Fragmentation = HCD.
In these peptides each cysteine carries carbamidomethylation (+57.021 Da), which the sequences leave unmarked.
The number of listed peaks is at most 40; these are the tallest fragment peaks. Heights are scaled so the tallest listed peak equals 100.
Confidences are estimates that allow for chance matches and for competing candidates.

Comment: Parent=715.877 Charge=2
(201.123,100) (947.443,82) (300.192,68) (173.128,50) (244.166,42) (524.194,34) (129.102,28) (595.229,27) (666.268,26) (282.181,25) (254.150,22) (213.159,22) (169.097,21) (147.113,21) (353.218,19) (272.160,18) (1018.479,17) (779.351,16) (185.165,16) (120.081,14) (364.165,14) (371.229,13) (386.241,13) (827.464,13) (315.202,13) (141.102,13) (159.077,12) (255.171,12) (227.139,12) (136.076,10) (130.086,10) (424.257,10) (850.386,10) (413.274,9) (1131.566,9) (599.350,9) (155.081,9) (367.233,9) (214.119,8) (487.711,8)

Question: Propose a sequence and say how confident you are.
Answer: SLVLAPALAACGCK
Reliability: near certain, 99%

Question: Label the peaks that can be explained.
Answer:
ion	m/z
b2	201.123
y9	947.443
b3	300.192
a2	173.128
y4	524.194
y1-H2O	129.102
y5	595.229
y6	666.268
b3-H2O	282.181
int LV	213.159
int AP	169.097
y1	147.113
int LAPA	353.218
y10	1018.479
y7	779.351
int LV-CO	185.165
y3	364.165
int AP-CO	141.102
y1-NH3	130.086
int PALAA	424.257
y8	850.386
b4	413.274
y11	1131.566

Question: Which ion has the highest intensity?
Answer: m/z 201.123, ion b2, the first 2 residues (SL), charge 1+.